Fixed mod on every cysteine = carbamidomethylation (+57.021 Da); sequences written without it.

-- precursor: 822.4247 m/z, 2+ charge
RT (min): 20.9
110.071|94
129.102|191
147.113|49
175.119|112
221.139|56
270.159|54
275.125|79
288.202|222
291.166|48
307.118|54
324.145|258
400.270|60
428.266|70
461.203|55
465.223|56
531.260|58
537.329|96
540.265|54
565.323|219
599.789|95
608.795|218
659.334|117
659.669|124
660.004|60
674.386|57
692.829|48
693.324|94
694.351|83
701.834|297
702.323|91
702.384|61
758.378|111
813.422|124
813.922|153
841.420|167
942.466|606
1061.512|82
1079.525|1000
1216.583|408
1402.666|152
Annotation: immonium H 110.071; y(1) 175.119; internal HH 275.125; y(2) 288.202; internal WH 324.145; a(3) 400.270; b(3) 428.266; internal WHH 461.203; y(8)-H2O 2+ 531.260; a(4) 537.329; y(8) 2+ 540.265; b(4) 565.323; y(9)-H2O 2+ 599.789; y(9) 2+ 608.795; a(5) 674.386; y(10)-H2O 2+ 692.829; y(10)-NH3 2+ 693.324; y(5) 694.351; y(10) 2+ 701.834; b(5) 702.384; y(11) 2+ 758.378; p-H2O 2+ 813.422; p-H2O 2+ 13C 813.922; y(6) 841.420; y(7) 942.466; y(8)-H2O 1061.512; y(8) 1079.525; y(9) 1216.583; y(10) 1402.666
Proposed sequence: KIWHHTFYNELR [0.99]
Modified residues: none; Chemical formula: C78H110N22O18; Calculated monoisotopic mass: 1642.8368 Da; Error: -1.2 ppm; Share of listed intensity explained: 85%; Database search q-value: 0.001; Measured neutral mass: 1642.835 Da; Cleavage: one end was not made by the enzyme

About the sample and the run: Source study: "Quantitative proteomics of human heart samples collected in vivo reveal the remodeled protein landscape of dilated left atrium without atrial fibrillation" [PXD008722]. The sample was taken from Homo sapiens. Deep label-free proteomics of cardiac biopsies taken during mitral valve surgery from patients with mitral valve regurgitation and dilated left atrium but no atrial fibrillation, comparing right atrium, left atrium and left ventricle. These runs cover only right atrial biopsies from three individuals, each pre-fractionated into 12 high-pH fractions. The sample: material: right atrium biopsy; clinical group: mitral valve regurgitation; fraction: 5. The digest was prepared with trypsin. The instrument was Q Exactive, and the fragmentation method was HCD.